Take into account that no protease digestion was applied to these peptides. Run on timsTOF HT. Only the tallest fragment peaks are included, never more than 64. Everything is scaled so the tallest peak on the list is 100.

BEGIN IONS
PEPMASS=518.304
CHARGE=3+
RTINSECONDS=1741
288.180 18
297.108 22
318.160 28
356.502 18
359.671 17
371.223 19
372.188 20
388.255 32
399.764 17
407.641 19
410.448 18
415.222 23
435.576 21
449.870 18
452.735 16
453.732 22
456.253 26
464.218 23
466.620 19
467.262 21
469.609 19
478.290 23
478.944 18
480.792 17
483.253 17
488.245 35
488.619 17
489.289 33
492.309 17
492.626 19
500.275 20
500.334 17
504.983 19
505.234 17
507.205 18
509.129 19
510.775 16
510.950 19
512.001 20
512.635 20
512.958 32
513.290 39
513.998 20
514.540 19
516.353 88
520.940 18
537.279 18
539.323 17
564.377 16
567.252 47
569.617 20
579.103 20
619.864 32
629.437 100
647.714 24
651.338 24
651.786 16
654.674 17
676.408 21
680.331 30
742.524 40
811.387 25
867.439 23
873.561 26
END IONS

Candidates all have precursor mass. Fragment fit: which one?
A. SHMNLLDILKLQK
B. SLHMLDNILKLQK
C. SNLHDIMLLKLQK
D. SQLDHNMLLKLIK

C
Compare the matched b and y ions: 5 for A, 5 for B, 10 for C and 0 for D.

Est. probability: 99%
Assignments: 629.437 y5 | 516.353 y4 | 567.252 b5 | 742.524 y6 | 489.289 y12 3+ | 388.255 y3 | 619.864 y10 2+ | 680.331 b6 | 873.561 y7 | 811.387 b7 | 453.732 b8-H2O 2+ | 676.408 y11 2+ | 512.635 prec-NH3 3+ | 371.223 y3-NH3